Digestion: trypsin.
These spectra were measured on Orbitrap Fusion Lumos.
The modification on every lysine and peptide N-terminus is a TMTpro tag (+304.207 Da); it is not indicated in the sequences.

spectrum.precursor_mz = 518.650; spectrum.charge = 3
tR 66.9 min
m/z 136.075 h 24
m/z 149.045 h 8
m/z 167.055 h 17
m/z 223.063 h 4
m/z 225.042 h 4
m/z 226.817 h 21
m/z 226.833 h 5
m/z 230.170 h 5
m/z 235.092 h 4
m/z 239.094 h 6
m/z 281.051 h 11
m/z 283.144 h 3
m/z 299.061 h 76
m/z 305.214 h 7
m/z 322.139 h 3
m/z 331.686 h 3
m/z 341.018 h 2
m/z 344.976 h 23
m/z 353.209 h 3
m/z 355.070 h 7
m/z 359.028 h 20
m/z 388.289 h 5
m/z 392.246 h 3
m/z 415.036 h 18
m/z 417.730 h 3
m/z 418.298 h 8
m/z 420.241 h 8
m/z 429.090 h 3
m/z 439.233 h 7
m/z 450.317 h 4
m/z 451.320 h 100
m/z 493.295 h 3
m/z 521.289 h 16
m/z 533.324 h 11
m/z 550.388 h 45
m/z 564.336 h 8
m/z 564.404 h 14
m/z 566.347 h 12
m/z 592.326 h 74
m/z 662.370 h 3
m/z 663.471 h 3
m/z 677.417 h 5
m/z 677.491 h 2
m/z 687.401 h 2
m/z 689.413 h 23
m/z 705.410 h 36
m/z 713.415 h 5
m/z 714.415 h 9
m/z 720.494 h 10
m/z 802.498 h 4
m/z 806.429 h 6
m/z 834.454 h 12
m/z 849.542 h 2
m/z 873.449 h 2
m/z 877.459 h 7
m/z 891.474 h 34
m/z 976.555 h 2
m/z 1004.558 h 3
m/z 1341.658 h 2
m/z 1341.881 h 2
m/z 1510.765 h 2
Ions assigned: 451.320 y1 +K; 550.388 y2 +V; 663.471 y3 +L; 720.494 y4 +G; 849.542 y5 +E; 392.246 b1 +S; 521.289 b2 +Q(deam); 592.326 b3 +A; 705.410 b4 +I; 834.454 b5 +E; 891.474 b6 +G; 1004.558 b7 +L; 687.401 b4-H2O; 493.295 a2; 564.336 a3; 677.417 a4; 305.214 whole tag
Possible peptides:
#1 SQ(deam)AIEGLVK	99%
Mods: deamidation on Q2 | Elemental formula: C57[13C]14H122N12[15N]4O21 | Calculated monoisotopic mass: 1552.9322 Da | Share of listed intensity explained: 47% | Precursor neutral mass: 1552.928 Da